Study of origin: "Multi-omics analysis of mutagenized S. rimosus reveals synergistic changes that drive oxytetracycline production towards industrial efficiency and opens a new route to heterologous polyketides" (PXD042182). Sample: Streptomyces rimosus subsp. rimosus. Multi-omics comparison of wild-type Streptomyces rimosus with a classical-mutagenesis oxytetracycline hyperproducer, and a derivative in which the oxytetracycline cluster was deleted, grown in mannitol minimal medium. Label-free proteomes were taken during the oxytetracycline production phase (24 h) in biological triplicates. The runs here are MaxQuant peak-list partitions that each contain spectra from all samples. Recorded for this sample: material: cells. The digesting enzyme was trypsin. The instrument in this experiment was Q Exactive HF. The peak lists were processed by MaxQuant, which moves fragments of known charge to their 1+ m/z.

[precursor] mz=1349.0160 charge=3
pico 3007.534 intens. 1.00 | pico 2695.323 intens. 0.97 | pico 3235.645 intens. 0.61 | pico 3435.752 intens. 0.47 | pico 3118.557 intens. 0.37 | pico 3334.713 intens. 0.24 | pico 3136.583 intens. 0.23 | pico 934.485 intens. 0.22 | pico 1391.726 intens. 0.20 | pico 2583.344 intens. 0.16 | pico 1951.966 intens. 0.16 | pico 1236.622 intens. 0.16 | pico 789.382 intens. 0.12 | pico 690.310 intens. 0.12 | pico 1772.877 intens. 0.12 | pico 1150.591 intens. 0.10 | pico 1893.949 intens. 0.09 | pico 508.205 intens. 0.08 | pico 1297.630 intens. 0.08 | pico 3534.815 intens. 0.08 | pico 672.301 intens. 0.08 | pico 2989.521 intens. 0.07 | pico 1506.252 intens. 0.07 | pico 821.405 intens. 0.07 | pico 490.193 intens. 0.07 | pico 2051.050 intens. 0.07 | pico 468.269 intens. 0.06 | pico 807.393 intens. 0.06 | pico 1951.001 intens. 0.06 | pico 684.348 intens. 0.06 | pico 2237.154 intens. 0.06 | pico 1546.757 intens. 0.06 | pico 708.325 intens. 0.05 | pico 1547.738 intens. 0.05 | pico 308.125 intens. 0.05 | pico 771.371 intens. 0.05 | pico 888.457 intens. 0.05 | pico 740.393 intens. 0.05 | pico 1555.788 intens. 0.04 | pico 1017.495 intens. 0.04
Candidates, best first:
#1 SYGAEVTVVEPEPTPLHSVVGPELGSLFTDLHSEHGVR at M+3 - 0.90
Molecular formula: C180H277N47O59
Bonds covered: 15 of 37
Organism: Streptomyces rimosus
Observed mass: 4044.026 Da (M+3 peak)
Order not fixed by the main ion series: S1-G3, A4-E5, P11-T14, P15-S18, G21-L27, F28-D30, S33-E34, H35-R38
Peak annotations: 308.125 (b3); 468.269 (y4); 490.193 (b5-H2O); 508.205 (b5); 684.348 (y6); 690.310 (b7-H2O); 708.325 (b7); 789.382 (b8-H2O); 807.393 (b8); 821.405 (y7); 888.457 (b9-H2O); 934.485 (y8); 1017.495 (b10-H2O); 1297.630 (y11); 1893.949 (b18); 1951.001 (y18); 2583.344 (y24); 2989.521 (y28-H2O); 3007.534 (y28); 3118.557 (y29-H2O); 3136.583 (y29); 3235.645 (y30); 3334.713 (y31); 3435.752 (y32); 3534.815 (y33)